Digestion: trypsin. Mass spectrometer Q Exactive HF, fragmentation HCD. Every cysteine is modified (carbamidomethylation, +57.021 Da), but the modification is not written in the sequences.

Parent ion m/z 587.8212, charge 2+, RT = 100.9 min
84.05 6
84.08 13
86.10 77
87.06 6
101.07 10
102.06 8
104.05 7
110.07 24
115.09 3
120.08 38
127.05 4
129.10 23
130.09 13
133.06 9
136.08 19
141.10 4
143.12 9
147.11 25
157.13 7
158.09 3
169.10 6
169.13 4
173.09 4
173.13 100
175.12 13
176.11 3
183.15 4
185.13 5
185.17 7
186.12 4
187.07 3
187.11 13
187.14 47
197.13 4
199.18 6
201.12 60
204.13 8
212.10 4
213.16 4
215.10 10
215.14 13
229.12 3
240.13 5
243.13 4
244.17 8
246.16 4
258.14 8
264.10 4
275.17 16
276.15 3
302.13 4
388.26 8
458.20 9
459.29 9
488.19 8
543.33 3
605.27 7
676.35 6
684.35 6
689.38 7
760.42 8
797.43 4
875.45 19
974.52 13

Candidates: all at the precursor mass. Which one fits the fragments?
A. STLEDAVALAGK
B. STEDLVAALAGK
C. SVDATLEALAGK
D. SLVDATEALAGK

It's D: SLVDATEALAGK.

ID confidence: 0.99
Identified fragments: E-H2O immonium (84.05), K-NH3 immonium (84.08), L/I immonium (86.10), E immonium (102.06), y1-H2O (129.10), y1-NH3 (130.09), y1 (147.11), int(AL-CO) (157.13), int(AT) (173.09), a2 (173.13), int(AL) (185.13), int(LV-CO) (185.17), y2-H2O (186.12), int(DA) (187.07), y2-NH3 (187.11), b2 (201.12), y2 (204.13), int(LV) (213.16), int(VD) (215.10), y3-NH3 (258.14), y3 (275.17), int(ATE) (302.13), y4 (388.26), y5 (459.29), y7 (689.38), y8 (760.42), y9 (875.45), y10 (974.52)